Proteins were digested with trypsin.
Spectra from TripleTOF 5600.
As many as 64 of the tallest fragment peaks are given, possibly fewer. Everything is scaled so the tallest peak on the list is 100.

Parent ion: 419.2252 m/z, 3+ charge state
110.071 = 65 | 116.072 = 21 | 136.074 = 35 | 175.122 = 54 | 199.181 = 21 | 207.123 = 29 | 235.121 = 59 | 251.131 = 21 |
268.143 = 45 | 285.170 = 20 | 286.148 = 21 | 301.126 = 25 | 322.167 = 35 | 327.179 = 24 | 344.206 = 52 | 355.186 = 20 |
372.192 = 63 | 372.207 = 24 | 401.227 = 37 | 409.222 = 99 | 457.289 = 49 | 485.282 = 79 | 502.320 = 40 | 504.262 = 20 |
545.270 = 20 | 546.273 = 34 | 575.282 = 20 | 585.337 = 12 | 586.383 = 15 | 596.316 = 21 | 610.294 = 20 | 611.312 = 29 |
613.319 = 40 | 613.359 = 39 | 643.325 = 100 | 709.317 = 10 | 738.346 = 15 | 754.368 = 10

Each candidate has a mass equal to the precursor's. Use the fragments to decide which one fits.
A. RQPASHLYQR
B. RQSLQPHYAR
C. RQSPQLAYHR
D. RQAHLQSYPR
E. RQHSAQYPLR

B; RQSLQPHYAR. b and y ion matches: 2 for A, 9 for B, 5 for C, 2 for D and 2 for E.

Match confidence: almost certain, 99%
Fragment ions: [(110.07, "H immonium"), (136.07, "Y immonium"), (175.12, "y1"), (207.12, "internal PH-CO"), (235.12, "internal PH"), (268.14, "b2-NH3"), (285.17, "b2"), (301.13, "internal HY"), (322.17, "y5++"), (344.21, "a3"), (355.19, "b3-NH3"), (372.19, "b3"), (409.22, "y3"), (457.29, "a4"), (485.28, "b4"), (546.27, "y4"), (585.34, "a5"), (596.32, "b5-NH3"), (613.36, "b5"), (643.33, "y5"), (754.37, "y6-NH3")]